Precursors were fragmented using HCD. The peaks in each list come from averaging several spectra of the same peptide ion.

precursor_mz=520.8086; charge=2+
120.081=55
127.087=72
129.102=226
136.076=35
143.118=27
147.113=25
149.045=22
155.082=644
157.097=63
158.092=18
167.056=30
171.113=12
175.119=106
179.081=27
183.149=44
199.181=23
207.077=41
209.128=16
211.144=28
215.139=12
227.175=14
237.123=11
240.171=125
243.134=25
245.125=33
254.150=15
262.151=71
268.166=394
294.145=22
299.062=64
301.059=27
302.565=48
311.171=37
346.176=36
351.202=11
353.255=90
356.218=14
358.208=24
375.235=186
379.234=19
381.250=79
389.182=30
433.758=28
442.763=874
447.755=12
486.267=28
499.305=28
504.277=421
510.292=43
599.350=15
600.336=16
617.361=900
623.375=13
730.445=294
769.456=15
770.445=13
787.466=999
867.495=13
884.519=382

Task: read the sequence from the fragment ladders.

Neutral mass 1039.603 Da (precursor m/z 520.8086, 2+).

y series, C-terminal residue first, counted from water plus a proton (19.018):
y1 175.119: +156.101 = R
y2 262.151: +87.032 = S
y3 375.235: +113.084 = L/I
y4 504.277: +129.042 = E
y5 617.361: +113.084 = L/I
y6 730.445: +113.084 = L/I
y7 787.466: +57.021 = G
y8 884.519: +97.053 = P
Spacing between the final y ion and MH+: 156.09 = maybe R, or G + V; order not shown

b ions, from the N-terminus, starting at a proton (1.007):
b ion 157.097: +156.090 = maybe R, or G + V; order not shown
b ion 254.150: +97.053 = P
b ion 311.171: +57.021 = G

Partial sequence: {156.090}PGLLELSR. L is written for L/I.

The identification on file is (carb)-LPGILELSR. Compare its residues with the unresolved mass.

- (carb)-L: calculated 156.090, observed 156.090
Whole peptide: calculated 1039.603 Da, measured 1039.603.

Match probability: 0.99
Annotation:
ion	m/z
PG-28 internal	127.087
a1	129.102
GI-28 internal	143.118
PG internal	155.082
b1	157.097
y1-17	158.092
GI internal	171.113
y1	175.119
IL-28 internal	199.181
LE-28 internal	215.139
IL internal	227.175
LE internal	243.134
y2-17	245.125
b2	254.150
y2	262.151
PGI internal	268.166
b3	311.171
ILE internal	356.218
y3-17	358.208
y3	375.235
PGIL internal	381.250
y8-18^2+	433.758
y8^2+	442.763
y4-18	486.267
y4	504.277
PGILE internal	510.292
y5-18	599.350
y5-17	600.336
y5	617.361
PGILEL internal	623.375
y6	730.445
y7-18	769.456
y7-17	770.445
y7	787.466
y8-17	867.495
y8	884.519